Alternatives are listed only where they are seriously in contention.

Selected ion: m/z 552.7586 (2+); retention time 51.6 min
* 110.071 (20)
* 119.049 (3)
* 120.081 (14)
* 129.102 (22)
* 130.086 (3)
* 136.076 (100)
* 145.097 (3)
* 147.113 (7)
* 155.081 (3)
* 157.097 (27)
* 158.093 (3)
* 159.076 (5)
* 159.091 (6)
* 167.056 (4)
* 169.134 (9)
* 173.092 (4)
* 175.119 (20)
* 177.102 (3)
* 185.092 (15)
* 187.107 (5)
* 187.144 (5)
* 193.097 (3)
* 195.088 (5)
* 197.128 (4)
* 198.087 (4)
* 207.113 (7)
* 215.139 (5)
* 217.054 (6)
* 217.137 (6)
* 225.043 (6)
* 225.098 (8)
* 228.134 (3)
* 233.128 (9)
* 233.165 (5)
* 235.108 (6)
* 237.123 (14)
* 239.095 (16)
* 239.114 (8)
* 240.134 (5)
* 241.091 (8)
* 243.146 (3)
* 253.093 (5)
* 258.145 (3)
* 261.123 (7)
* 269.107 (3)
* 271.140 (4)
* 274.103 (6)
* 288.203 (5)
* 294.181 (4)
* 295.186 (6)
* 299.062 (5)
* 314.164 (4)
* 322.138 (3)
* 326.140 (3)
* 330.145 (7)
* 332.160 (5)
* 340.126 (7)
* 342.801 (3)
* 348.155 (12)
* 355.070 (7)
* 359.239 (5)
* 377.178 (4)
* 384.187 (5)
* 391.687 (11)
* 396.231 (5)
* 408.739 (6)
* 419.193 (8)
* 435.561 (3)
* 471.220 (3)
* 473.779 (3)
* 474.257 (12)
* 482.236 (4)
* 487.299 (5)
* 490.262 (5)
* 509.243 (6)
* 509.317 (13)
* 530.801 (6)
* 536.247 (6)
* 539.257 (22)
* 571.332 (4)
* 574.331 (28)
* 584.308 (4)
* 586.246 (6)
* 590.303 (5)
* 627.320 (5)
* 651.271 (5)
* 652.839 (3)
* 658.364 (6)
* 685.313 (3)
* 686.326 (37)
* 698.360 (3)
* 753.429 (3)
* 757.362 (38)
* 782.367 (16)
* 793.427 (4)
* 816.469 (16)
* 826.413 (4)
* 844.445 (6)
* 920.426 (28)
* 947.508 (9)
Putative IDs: {"SPYAFGSGYR": 0.99}
Modified residues: none
From protein: polynucleotide adenylyltransferase (A0A0F7SQ87)
Measured neutral mass: 1103.503 Da
Stretches of unproven order: S7-Y9
Identified fragments: imm. F at 120.08, imm. Y at 136.08, a2 at 157.10, y1-NH3 at 158.09, y1 at 175.12, b2 at 185.09, b3-H2O at 330.15, int(PYA) at 332.16, b3 at 348.16, b4 at 419.19, y4 at 482.24, y9++ at 509.24, int(PYAFG) at 536.25, y5 at 539.26, y6 at 686.33, y7 at 757.36, y8 at 920.43

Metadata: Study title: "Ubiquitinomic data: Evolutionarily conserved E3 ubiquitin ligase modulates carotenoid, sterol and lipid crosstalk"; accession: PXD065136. This sample is of Phaffia rhodozyma origin. Proteins were subjected to digestion with trypsin. For these measurements the instrument was Q Exactive HF-X and fragmentation was done by HCD.